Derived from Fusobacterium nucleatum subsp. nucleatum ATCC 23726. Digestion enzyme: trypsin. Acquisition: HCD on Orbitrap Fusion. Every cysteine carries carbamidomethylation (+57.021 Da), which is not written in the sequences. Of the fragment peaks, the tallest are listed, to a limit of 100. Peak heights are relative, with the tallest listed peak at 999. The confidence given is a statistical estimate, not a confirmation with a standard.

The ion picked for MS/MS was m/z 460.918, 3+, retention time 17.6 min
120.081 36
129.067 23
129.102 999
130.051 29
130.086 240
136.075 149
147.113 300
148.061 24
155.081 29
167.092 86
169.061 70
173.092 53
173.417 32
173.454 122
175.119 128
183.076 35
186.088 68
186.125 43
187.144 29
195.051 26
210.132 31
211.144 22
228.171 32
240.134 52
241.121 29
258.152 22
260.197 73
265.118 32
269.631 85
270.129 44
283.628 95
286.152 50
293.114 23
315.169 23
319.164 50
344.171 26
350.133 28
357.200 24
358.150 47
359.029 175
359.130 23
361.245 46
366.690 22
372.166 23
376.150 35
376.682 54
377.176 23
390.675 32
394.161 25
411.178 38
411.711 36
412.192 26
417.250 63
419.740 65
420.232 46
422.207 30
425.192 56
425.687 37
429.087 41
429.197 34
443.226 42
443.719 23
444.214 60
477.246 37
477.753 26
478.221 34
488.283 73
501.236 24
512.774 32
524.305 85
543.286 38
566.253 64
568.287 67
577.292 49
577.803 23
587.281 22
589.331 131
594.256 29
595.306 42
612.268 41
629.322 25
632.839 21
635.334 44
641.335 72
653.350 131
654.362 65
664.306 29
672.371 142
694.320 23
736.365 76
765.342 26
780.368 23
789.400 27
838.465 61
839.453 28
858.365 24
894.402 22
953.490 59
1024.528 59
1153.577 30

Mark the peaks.
y1 = 147.113, y2 = 260.197, y3 = 361.245, y4 = 524.305, y5 = 653.350, y7 = 838.465, y7++ = 419.740, y8 = 953.490, y8++ = 477.246, y9 = 1024.528, y9++ = 512.774, y10 = 1153.577, y10++ = 577.292, y11++ = 641.335, b2 = 228.171, b5 = 543.286, y1-H2O = 129.102, y1-NH3 = 130.086, y5-H2O = 635.334, y10-H2O++ = 568.287, b2-NH3 = 211.144, internal GKE = 315.169, internal EYT-H2O = 376.150, internal EYT = 394.161, imm Y = 136.075

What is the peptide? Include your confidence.
1) VKEADGKEYTIK [99%]

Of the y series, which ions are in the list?
y1, y2, y3, y4, y5, y7, y8, y9, y10 and y11.